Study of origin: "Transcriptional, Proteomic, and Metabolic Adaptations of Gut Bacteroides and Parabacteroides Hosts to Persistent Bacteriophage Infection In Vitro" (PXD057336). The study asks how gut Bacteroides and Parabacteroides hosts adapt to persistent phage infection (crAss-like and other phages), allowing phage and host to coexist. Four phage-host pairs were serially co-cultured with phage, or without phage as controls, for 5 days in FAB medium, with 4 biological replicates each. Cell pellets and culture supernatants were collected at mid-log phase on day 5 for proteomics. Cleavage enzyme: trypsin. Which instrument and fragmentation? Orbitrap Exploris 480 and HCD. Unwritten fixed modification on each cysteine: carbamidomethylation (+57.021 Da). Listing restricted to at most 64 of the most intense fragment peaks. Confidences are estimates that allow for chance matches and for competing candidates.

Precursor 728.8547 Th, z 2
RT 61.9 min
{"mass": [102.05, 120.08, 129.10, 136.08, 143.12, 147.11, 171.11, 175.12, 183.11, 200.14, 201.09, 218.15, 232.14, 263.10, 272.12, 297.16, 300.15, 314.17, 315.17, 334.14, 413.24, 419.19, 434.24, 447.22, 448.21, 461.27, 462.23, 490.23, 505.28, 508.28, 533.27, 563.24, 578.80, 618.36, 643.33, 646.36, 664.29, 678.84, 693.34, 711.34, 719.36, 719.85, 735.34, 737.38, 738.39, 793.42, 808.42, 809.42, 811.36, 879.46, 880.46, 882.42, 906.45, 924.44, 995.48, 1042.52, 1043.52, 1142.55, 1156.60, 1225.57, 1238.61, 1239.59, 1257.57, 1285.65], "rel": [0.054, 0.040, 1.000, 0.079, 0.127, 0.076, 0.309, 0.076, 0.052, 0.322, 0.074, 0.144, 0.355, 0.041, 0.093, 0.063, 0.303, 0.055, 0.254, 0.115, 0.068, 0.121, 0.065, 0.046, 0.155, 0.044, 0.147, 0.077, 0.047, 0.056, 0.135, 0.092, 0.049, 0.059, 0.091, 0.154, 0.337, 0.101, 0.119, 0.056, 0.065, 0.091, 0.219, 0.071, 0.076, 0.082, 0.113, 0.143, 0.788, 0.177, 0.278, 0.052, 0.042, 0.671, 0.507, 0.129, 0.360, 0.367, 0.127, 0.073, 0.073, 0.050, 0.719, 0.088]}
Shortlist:
1. AKDFALFTDTDGR [99%]
Intensity explained: 54%
Bonds covered: 11 of 12
Measured neutral mass: 1455.695 Da
Order taken from the database: T10-D11
Explained peaks:
immonium F 120.08
y1 175.12
b2-NH3 183.11
b2 200.14
y2 232.14
internal-DF 263.10
b3-H2O 297.16
b3 315.17
internal-DFA 334.14
a4 434.24
internal-DFAL 447.22
y4 448.21
b4 462.23
a5 505.28
b5 533.27
y5 563.24
a6 618.36
b6 646.36
y6 664.29
y12^2 693.34
prec-H2O^2 719.85
b7 793.42
y7 811.36
y8 924.44
y9 995.48
y10 1142.55
b11 1225.57
y11 1257.57
Probably co-isolated: VAELYAAFEKDAK, charge 2, m/z 727.88; its peaks: y1 147.11, b2 171.11, y2 218.15, b3 300.15, b4 413.24, y4 461.27, y6 737.38, y7 808.42, y8 879.46, y9 1042.52